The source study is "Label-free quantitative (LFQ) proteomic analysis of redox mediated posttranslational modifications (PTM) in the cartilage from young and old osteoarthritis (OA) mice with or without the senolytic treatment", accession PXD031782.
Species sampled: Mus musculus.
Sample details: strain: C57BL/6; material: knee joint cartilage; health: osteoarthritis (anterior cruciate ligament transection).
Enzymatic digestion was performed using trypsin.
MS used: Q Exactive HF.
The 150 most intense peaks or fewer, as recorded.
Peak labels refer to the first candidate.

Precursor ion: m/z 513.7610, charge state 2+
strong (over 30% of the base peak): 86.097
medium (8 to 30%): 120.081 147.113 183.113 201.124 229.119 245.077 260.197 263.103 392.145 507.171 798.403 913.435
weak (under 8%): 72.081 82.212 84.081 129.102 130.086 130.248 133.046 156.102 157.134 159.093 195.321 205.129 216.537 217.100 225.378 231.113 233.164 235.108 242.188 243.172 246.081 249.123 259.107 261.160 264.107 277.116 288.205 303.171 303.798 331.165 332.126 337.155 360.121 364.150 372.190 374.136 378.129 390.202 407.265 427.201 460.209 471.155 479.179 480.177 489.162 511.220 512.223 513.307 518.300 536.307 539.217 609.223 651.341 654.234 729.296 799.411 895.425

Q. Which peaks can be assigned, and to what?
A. y1 = 147.113; y2 = 260.197; y3 = 407.265; y4 = 536.307; y5 = 651.341; y6 = 798.403; y7 = 913.435; b2 = 229.119; y1-H2O = 129.102; y1-NH3 = 130.086; y2-H2O = 242.188; y2-NH3 = 243.172; y4-H2O = 518.300; y7-H2O = 895.425; a2 = 201.124; FL-CO internal = 233.164; DF-CO internal = 235.108; DE internal = 245.077; EF-CO internal = 249.123; EF-H2O internal = 259.107; FL internal = 261.160; DF internal = 263.103; EF internal = 277.116; EFL-H2O internal = 372.190; FDE-H2O internal = 374.136; DFD internal = 378.129; EFL internal = 390.202; FDE internal = 392.145; DFDE internal = 507.171; FDEF internal = 539.217; Imm-K-NH3 = 84.081; Imm-L/I = 86.097; Imm-F = 120.081; DE internal isotope = 246.081; DF internal isotope = 264.107; y6 isotope = 799.411

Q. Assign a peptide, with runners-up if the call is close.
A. IDFDEFLK
Match confidence: 0.99
Other possibilities: none in contention